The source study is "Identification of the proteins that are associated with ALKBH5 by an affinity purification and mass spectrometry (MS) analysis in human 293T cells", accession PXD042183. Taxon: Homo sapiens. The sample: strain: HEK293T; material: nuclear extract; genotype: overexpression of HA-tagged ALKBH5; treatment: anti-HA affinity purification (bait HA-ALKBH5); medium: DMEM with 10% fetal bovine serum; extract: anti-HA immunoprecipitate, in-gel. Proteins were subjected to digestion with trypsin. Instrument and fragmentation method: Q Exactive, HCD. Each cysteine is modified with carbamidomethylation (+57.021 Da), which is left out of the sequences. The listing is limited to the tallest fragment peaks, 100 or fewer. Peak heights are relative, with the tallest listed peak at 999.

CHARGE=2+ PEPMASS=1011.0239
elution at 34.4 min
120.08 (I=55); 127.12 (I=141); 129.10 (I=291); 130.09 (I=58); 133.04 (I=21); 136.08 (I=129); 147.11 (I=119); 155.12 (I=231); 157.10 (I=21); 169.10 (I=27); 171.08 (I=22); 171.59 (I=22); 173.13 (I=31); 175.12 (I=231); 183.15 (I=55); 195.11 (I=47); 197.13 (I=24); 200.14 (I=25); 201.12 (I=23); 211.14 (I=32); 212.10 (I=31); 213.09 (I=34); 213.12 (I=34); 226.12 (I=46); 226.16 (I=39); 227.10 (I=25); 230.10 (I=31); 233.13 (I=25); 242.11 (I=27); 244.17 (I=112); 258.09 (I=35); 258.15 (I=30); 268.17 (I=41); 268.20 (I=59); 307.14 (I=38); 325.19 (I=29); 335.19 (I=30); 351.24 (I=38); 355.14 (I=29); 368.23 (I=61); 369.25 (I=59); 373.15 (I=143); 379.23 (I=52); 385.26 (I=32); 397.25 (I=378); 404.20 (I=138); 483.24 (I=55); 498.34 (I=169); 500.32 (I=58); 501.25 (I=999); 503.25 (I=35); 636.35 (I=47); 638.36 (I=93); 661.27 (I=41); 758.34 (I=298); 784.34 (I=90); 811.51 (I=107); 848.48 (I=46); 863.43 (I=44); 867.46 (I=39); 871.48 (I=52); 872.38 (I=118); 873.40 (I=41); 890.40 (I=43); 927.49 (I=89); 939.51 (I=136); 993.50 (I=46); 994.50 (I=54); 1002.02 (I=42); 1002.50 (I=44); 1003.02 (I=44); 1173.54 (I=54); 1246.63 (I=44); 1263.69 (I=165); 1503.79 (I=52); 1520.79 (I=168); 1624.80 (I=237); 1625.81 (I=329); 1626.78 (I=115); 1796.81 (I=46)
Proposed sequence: [Delta:H(2)C(2)]-KLEPSGPISTINPCPPCK [85%]; none of these [15%]
PTMs: an acetaldehyde adduct on the N-terminus | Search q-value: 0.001 | Observed mass: 2020.033 Da | Order taken from the database: P4-G6, P7-I8, S9-I11
Fragment assignments:
147.11	y1
307.14	y2
404.20	y3
501.25	y4
661.27	y5
758.34	y6
872.38	y7
1173.54	y10
1624.80	y15
155.12	b1
268.20	b2
397.25	b3
638.36	b6
848.48	b8
1263.69	b12
1520.79	b14
129.10	y1-18
130.09	y1-17
483.24	y4-18
379.23	b3-18
127.12	a1
369.25	a3
1002.02	p-18^2+
1002.50	p-17^2+
173.13	internal IS-28
183.15	internal PI-28
195.11	internal PP
201.12	internal IS
211.14	internal PI
212.10	internal NP
227.10	internal EP
230.10	internal PC-28
242.11	internal PSG
258.09	internal PC
268.17	internal GPI
325.19	internal INP
355.14	internal PCP
133.04	imm(C(cam))
1625.81	y15 isotope